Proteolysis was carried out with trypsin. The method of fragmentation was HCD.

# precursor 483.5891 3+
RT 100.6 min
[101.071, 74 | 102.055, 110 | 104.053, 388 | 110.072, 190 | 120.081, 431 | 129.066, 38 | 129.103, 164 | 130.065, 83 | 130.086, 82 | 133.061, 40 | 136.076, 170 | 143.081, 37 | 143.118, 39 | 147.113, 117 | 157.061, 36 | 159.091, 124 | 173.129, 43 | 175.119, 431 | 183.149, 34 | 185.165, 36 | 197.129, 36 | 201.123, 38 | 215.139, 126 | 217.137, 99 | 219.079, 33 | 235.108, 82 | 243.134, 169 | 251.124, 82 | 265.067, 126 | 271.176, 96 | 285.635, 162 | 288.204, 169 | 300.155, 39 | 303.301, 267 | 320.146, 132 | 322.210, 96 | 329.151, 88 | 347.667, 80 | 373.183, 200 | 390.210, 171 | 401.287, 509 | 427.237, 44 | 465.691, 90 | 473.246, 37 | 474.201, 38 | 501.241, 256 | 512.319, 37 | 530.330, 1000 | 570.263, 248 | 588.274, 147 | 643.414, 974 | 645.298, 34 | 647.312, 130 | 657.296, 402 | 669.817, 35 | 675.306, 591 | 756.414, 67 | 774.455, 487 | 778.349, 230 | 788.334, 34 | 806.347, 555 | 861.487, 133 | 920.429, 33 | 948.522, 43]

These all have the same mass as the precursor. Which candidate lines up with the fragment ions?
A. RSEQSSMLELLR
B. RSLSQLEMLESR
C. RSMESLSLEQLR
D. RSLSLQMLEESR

A, sequence RSEQSSMLELLR. Ion matches (b and y): 15 for A, 2 for B, 2 for C and 1 for D.

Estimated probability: 0.99
Peak assignments: y(1) = 175.119 | y(2) = 288.204 | y(3) = 401.287 | y(4) = 530.330 | y(5) = 643.414 | y(5)^2 = 322.210 | y(6) = 774.455 | y(7) = 861.487 | y(8) = 948.522 | b(3) = 373.183 | b(4) = 501.241 | b(4)^2 = 251.124 | b(5) = 588.274 | b(6) = 675.306 | b(7) = 806.347 | y(2)-NH3 = 271.176 | y(4)-H2O = 512.319 | b(5)-H2O = 570.263 | b(5)-H2O^2 = 285.635 | b(6)-H2O = 657.296 | b(6)-H2O^2 = 329.151 | b(7)-H2O = 788.334 | a(4) = 473.246 | a(6) = 647.312 | a(7) = 778.349 | internal-LE-CO = 215.139 | internal-SM = 219.079 | internal-LE = 243.134 | imm(Q) = 101.071 | imm(E) = 102.055 | imm(M) = 104.053